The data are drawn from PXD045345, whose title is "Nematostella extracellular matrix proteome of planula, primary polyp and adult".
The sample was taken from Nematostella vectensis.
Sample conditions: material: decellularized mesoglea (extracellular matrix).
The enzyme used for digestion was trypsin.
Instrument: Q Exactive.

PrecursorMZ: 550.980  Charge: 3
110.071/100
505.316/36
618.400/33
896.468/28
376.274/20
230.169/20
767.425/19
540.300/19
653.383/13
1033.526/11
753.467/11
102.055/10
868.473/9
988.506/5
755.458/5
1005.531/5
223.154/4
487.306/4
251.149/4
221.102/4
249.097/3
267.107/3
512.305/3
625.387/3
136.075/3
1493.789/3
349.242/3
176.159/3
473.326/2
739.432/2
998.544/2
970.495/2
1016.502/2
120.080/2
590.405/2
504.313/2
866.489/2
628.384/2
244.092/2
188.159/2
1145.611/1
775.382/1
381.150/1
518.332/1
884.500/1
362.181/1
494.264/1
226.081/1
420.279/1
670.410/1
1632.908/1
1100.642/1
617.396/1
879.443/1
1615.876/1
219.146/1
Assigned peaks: 376.274 (y1+), 505.316 (y2+), 618.400 (y3+), 755.458 (y4+), 884.500 (y5+), 998.544 (y6+), 540.300 (b2+), 653.383 (b3+), 767.425 (b4+), 896.468 (b5+), 1033.526 (b6+), 487.306 (y2-H2O+), 866.489 (y5-H2O+), 879.443 (b5-NH3+), 1016.502 (b6-NH3+), 349.242 (a1+), 512.305 (a2+), 625.387 (a3+), 739.432 (a4+), 868.473 (a5+), 1005.531 (a6+), 223.154 (HL-CO internal), 226.081 (NE-H2O internal), 244.092 (NE internal), 249.097 (EH-H2O internal), 251.149 (HL internal), 267.107 (EH internal), 381.150 (NEH internal), 102.055 (Imm-E), 110.071 (Imm-H), 120.080 (Imm-F), 136.075 (Imm-Y), 230.169 (intact tag)
Sequences that fit:
1. (tmt)-FYINEHLEK(tmt) | confident
Mods: a TMT 6/10/11-plex tag on the N-terminus and a TMT 6/10/11-plex tag on K9; Theoretical neutral mass: 1649.9183 Da; Share of listed intensity explained: 88%; Backbone bonds with an ion: 7 of 8; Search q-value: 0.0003; Protein match: RNA-splicing ligase RtcB homolog (v1g198406, A7RKF6); Species: Nematostella vectensis; Order not fixed by the main ion series: F1-Y2